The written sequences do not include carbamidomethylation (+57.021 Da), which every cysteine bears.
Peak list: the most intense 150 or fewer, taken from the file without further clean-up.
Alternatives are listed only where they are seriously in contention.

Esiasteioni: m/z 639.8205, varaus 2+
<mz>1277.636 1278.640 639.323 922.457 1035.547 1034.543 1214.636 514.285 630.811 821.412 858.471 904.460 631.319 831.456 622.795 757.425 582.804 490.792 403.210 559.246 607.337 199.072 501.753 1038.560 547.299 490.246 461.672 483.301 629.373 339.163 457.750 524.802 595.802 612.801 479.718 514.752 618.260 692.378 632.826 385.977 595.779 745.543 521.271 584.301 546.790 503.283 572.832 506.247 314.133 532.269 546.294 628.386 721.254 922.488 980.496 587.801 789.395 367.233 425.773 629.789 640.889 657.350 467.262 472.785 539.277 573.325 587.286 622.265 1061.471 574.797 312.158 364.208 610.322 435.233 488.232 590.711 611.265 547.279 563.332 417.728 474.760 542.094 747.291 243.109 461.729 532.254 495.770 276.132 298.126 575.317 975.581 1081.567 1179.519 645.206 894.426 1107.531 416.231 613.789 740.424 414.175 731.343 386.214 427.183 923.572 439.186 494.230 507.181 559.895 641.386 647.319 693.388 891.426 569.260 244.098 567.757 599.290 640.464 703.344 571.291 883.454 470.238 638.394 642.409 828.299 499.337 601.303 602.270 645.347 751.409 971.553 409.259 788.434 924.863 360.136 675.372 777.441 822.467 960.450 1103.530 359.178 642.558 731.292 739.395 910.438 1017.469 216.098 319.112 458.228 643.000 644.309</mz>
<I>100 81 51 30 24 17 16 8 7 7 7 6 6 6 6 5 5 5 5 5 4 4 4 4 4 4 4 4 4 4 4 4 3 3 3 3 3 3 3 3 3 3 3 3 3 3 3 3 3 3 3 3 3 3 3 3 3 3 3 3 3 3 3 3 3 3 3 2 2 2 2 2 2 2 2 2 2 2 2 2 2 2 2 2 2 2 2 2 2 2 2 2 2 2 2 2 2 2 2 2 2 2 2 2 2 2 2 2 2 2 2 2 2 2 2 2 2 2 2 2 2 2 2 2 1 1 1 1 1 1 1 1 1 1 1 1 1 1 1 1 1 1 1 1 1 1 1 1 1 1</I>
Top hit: NELTEEM(+15.99)LKR [firm, 99%]
Mods: oxidation on M7 | Calculated monoisotopic mass: 1277.6286 Da | Intensity explained: 27% | Bonds covered: 6 of 9 | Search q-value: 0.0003
Interpreted peaks:
mz,ion
1278.640,p
922.457,y7
1035.547,y8
630.811,p-H2O++
821.412,y6
858.471,y7-CH4SO
904.460,y7-H2O
582.804,y9++
339.163,b3-H2O
692.378,y5
546.294,y4-NH3
563.332,y4
461.729,y7++
569.260,b5-H2O
499.337,y4-CH4SO
971.553,y8-CH4SO
216.098,a2
458.228,b4

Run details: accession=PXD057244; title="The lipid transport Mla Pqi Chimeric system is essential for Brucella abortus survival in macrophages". Sample origin: Brucella abortus. The sample: material: cell lysate; extract: Strep-tag affinity pull-down of MpcA (MagStrep XT beads). Protein digestion was performed with trypsin. Spectra were acquired on timsTOF Pro.